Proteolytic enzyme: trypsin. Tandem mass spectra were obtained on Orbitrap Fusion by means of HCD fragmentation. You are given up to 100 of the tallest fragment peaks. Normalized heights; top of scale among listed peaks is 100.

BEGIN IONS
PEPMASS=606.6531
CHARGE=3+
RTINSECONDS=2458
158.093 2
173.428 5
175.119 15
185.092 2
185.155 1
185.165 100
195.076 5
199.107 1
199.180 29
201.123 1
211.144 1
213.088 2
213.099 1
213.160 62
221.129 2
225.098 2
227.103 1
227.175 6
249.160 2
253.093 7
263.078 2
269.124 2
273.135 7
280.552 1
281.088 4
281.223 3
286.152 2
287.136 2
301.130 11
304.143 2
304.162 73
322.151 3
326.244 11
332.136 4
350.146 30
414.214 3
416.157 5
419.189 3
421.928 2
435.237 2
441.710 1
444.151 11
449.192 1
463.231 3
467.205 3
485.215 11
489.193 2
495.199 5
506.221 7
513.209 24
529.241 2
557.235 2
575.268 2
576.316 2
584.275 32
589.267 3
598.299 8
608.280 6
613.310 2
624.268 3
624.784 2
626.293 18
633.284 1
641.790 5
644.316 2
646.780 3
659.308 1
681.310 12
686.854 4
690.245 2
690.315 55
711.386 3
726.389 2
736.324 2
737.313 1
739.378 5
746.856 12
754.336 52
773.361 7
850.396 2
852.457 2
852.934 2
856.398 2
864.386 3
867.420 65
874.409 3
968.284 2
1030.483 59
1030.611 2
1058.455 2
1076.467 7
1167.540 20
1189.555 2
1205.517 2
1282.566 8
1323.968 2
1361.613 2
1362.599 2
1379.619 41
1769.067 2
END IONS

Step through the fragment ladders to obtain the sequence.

In neutral form, the 3+ precursor at m/z 606.6531 has a mass of 1816.937 Da.

Stepping through the y ions from the C-terminus, beginning from water plus a proton (19.018):
y1 175.119: +156.101 = R
y2 304.162: +129.043 = E
y3 419.189: +115.027 = D
y4 506.221: +87.032 = S
y6 754.336: +248.115 = a gap that may be F + T (this step gives no order)
y7 867.420: +113.084 = L/I
y8 1030.483: +163.063 = Y
y9 1167.540: +137.057 = H
y10 1282.566: +115.026 = D
y11 1379.619: +97.053 = P
Delta (MH+ - last y): 438.33 = residues not identified by this step

b series, N-terminal residue first, counted from a proton (1.007):
b2 213.160: +212.153 = a gap that may be L/I + V (this step gives no order)
b3 326.244: +113.084 = L/I

The complement of y 1379.619 lies 113.09 from b 326.244: L/I

Together the steps give [212.153 Da]LLPDHYL[248.115 Da]SDER, with each open stretch written as its mass. Any L could be I.

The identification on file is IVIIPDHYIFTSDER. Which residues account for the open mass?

IV weighs 212.152, for the gap of 212.153.
FT weighs 248.116, for the gap of 248.115.
Total: 1816.936 Da calculated, 1816.937 Da from the precursor.

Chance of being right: 99%
Ions assigned: 175.119 = y1 | 304.162 = y2 | 419.189 = y3 | 506.221 = y4 | 754.336 = y6 | 867.420 = y7 | 1030.483 = y8 | 1167.540 = y9 | 584.275 = y9^2+ | 1282.566 = y10 | 641.790 = y10^2+ | 1379.619 = y11 | 690.315 = y11^2+ | 746.856 = y12^2+ | 852.934 = y14^2+ | 213.160 = b2 | 326.244 = b3 | 158.093 = y1-17 | 286.152 = y2-18 | 287.136 = y2-17 | 489.193 = y4-17 | 736.324 = y6-18 | 737.313 = y6-17 | 850.396 = y7-17 | 575.268 = y9-18^2+ | 1361.613 = y11-18 | 1362.599 = y11-17 | 681.310 = y11-18^2+ | 185.165 = a2 | 185.092 = int PD-28 | 199.180 = int II-28 | 211.144 = int IP | 213.088 = int PD | 225.098 = int DH-28 | 227.175 = int II | 253.093 = int DH | 273.135 = int HY-28 | 301.130 = int HY | 350.146 = int PDH | 414.214 = int HYI | 416.157 = int DHY | 463.231 = int IPDH | 513.209 = int PDHY | 529.241 = int DHYI | 626.293 = int PDHYI | 773.361 = int PDHYIF